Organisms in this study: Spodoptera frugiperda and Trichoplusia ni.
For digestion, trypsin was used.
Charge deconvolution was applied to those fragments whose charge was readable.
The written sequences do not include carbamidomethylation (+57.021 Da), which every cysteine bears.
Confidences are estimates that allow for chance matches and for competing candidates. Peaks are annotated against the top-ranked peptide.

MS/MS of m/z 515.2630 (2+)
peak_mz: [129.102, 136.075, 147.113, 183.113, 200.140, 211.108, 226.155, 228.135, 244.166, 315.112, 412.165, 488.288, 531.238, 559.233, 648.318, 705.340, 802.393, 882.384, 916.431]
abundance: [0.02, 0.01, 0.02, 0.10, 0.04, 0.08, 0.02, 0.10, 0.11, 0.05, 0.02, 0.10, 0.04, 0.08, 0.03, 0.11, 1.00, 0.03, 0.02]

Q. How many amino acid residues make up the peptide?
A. It contains 9 residues.

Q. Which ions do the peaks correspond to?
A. y1 at 147.11, y2 at 244.17, y4 at 488.29, y5 at 648.32, y6 at 705.34, y7 at 802.39, y8 at 916.43, b2 at 228.14, y1-H2O at 129.10, y2-H2O at 226.16, b2-NH3 at 211.11, a2 at 200.14, int(PGC) at 315.11, int(PGCP) at 412.17, int(PGCPF) at 559.23

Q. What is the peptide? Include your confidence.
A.
1. LNPGCPFPK (99%)

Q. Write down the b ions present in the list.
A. b2.